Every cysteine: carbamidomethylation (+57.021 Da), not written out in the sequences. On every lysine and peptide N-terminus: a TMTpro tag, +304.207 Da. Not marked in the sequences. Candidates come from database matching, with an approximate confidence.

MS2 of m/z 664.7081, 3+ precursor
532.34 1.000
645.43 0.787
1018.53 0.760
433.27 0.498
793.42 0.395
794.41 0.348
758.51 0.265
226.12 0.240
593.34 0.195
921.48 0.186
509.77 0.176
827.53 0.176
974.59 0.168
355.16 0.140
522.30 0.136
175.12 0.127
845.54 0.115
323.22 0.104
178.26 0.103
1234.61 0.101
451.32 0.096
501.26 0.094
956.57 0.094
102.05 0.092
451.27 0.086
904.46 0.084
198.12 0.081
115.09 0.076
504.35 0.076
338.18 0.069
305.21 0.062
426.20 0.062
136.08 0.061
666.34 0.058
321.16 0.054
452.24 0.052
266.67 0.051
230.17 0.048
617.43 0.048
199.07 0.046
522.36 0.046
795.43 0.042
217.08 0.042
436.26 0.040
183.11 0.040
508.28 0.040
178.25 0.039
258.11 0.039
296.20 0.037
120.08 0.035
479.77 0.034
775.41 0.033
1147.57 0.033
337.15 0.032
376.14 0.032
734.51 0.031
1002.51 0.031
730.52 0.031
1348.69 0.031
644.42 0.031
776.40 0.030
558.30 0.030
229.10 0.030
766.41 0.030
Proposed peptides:
#1 QVLLSEPQEAAALYR (99%)
Calculated monoisotopic mass: 1991.1012 Da
Matched intensity: 82%
Bond coverage: 13 of 14
Taxon: Mus musculus
Neutral mass: 1991.102 Da
Order not shown by the fragments: E9-A10
Fragment assignments: imm. E (102.05), imm. Y (136.08), y1+ (175.12), internal PQ-CO (198.12), internal SE-H2O (199.07), internal SE (217.08), internal PQ (226.12), internal QE (258.11), tag ion (305.21), y2-NH3+ (321.16), internal EPQ-H2O (337.15), y2+ (338.18), internal EPQ (355.16), internal PQEA (426.20), b1+ (433.27), y3+ (451.27), y8-H2O++ (452.24), y9-NH3++ (501.26), a2+ (504.35), y9++ (509.77), y4+ (522.30), b2+ (532.34), y5+ (593.34), a3+ (617.43), b3+ (645.43), a4+ (730.52), b4+ (758.51), y7-H2O+ (775.41), y7+ (793.42), b5-H2O+ (827.53), b5+ (845.54), y8-NH3+ (904.46), y8+ (921.48), b6-H2O+ (956.57), b6+ (974.59), y9+ (1018.53), y10+ (1147.57), y11+ (1234.61)

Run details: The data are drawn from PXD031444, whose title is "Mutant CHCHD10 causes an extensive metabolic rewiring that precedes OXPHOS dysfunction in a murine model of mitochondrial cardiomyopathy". The sample is from Mus musculus. The sample: material: heart. The enzyme used for digestion was trypsin. Instrument and fragmentation method: Orbitrap Fusion Lumos, HCD.